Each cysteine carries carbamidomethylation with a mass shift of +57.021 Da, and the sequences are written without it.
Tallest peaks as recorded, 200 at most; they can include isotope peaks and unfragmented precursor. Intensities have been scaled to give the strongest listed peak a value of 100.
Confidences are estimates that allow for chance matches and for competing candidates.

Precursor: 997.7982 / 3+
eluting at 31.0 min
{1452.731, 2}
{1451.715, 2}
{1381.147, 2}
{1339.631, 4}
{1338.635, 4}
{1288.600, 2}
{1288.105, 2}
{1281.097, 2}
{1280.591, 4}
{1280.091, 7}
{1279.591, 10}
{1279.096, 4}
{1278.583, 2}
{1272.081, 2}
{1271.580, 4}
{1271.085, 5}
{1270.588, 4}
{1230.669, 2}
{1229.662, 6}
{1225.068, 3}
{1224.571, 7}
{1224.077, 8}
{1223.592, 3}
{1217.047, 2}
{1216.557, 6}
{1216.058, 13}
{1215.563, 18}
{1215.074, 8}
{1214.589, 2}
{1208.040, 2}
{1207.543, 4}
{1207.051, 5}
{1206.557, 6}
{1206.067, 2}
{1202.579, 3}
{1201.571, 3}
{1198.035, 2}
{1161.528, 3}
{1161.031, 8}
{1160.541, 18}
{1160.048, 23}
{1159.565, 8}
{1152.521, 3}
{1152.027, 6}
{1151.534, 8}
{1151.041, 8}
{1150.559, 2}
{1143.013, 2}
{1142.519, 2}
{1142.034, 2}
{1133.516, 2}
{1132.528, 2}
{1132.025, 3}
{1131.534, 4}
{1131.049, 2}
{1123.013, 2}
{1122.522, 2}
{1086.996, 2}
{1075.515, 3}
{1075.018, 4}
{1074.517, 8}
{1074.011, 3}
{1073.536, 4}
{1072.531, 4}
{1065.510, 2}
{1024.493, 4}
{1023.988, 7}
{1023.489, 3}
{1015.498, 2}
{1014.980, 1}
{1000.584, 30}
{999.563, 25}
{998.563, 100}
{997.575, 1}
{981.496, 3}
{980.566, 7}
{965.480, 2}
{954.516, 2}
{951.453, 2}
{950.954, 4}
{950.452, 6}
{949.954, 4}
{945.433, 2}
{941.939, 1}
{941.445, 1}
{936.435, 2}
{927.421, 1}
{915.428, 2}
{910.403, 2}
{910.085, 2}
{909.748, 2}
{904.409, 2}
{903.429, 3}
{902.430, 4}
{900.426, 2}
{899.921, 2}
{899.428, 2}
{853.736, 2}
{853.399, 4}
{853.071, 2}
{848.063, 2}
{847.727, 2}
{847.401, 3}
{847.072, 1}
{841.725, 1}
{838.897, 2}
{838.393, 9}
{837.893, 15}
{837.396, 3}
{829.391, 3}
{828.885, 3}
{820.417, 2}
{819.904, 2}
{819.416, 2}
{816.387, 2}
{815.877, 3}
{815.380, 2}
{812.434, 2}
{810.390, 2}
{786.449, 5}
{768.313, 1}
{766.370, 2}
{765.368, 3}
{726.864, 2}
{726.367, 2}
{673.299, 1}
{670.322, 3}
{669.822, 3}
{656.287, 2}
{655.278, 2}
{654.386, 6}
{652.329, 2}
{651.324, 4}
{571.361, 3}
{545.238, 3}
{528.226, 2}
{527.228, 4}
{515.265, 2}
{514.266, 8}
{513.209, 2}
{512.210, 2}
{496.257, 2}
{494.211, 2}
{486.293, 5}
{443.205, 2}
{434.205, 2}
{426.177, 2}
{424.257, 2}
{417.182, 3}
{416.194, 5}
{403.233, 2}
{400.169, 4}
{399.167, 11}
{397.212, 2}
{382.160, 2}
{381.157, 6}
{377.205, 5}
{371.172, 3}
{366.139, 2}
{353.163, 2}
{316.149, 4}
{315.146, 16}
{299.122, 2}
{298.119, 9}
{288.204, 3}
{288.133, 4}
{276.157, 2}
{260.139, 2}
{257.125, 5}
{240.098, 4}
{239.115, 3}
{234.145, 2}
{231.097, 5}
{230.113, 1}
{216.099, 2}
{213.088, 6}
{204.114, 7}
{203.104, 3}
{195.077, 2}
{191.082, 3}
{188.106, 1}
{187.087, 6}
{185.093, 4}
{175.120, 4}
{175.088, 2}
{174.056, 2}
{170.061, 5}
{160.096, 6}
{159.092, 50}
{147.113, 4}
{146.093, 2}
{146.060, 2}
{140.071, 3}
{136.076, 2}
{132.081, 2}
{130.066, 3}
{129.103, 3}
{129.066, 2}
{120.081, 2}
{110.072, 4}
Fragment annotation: 147.113 (y(1) +K) | 276.157 (y(2) +E) | 377.205 (y(3) +T) | 514.266 (y(4) +H) | 651.324 (y(5) +H) | 765.368 (y(6) +N) | 902.430 (y(7) +H) | 1072.531 (y(9) +GL) | 1201.571 (y(10) +E) | 1338.635 (y(11) +H) | 669.822 (y(11)(2+)) | 1451.715 (y(12) +L) | 726.367 (y(12)(2+)) | 819.416 (y(14)(2+) +SV) | 899.428 (y(15)(2+) +C) | 949.954 (y(16)(2+) +T) | 1023.489 (y(17)(2+) +F) | 1074.011 (y(18)(2+) +T) | 231.097 (b(2) +ET) | 417.182 (b(3) +W) | 545.238 (b(4) +Q) | 673.299 (b(5) +Q) | 129.103 (y(1)-18) | 496.257 (y(4)-18) | 443.205 (y(7)-17(2+)) | 941.445 (y(16)-17(2+)) | 1014.980 (y(17)-17(2+)) | 1065.510 (y(18)-17(2+)) | 1122.522 (y(19)-17(2+)) | 1151.041 (y(20)-17(2+)) | 1215.074 (y(21)-17(2+)) | 1279.096 (y(22)-17(2+)) | 213.088 (b(2)-18) | 399.167 (b(3)-18) | 527.228 (b(4)-18) | 203.104 (a(2)) | 416.194 (internal TWQ) | 110.072 (imm. H) | 120.081 (imm. F) | 159.092 (imm. W) | 160.096 (imm. W isotope) | 400.169 (b(3)-18 isotope) | 515.265 (y(4) isotope) | 528.226 (b(4)-18 isotope) | 652.329 (y(5) isotope) | 670.322 (y(11)(2+) isotope) | 726.864 (y(12)(2+) isotope) | 766.370 (y(6) isotope) | 903.429 (y(7) isotope) | 941.939 (y(16)-17(2+) isotope) | 950.452 (y(16)(2+) isotope) | 950.954 (y(16)(2+) 2nd isotope) | 951.453 (y(16)(2+) 3rd isotope) | 1023.988 (y(17)(2+) isotope) | 1024.493 (y(17)(2+) 2nd isotope) | 1073.536 (y(9) isotope) | 1074.517 (y(18)(2+) isotope) | 1075.018 (y(18)(2+) 2nd isotope) | 1075.515 (y(18)(2+) 3rd isotope) | 1151.534 (y(20)-17(2+) isotope) | 1152.027 (y(20)-17(2+) 2nd isotope) | 1152.521 (y(20)-17(2+) 3rd isotope) | 1202.579 (y(10) isotope) | 1279.591 (y(22)-17(2+) isotope) | 1280.091 (y(22)-17(2+) 2nd isotope) | 1280.591 (y(22)-17(2+) 3rd isotope) | 1339.631 (y(11) isotope)
Best hit: ETWQQGNTFTCSVLHEGLHNHHTEK as its M+1 isotope 0.50; alternatively ETWQQGN[+0.9840]TFTCSVLHEGLHNHHTEK 0.35
Precursor neutral mass: 2990.373 Da (M+1 peak)

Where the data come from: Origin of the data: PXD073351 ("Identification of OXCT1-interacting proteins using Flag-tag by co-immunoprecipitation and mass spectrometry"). This sample is of Homo sapiens origin. Experimental condition: strain: Huh7; material: cells; extract: Flag immunoprecipitate, in-gel trypsin digest. The protease here was trypsin. The peptide ions were fragmented by HCD; the mass spectrometer was Q Exactive HF-X.